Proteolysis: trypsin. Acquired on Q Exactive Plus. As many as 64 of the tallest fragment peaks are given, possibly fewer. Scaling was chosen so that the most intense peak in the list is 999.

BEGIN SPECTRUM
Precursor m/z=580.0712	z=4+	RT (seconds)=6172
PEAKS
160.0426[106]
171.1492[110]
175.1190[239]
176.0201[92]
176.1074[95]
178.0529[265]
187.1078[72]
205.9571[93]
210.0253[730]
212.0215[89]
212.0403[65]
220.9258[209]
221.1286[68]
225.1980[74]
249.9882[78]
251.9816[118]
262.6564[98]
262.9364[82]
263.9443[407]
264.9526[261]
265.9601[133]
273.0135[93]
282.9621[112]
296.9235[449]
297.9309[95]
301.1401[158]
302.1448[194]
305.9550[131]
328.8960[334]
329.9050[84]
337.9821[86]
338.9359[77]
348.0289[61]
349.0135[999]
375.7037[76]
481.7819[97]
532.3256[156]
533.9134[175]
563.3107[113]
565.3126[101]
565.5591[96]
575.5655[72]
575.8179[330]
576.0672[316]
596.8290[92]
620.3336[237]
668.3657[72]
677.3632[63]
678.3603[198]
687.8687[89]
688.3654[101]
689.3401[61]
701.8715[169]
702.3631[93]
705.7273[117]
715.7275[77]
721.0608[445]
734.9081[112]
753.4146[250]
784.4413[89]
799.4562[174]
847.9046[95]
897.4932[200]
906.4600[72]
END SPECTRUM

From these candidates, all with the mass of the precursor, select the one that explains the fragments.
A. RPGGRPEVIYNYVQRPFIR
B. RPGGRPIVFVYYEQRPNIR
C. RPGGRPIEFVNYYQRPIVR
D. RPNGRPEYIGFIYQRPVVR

Candidate A.

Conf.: 99%
Identified fragments: y1 = 175.12, b5 2+ = 262.66, b7 2+ = 375.70, b9 2+ = 481.78, y4 = 532.33, b10 2+ = 563.31, precursor-H2O 4+ = 575.57, precursor-NH3 4+ = 575.82, precursor-NH3 4+ iso1 = 576.07, y9 2+ = 596.83, b11 2+ = 620.33, b17 3+ = 677.36, y10 2+ = 678.36, b12 2+ = 701.87, y18 3+ = 721.06, y11 2+ = 734.91, y12 2+ = 784.44, y6-NH3 = 799.46, y14 2+ = 897.49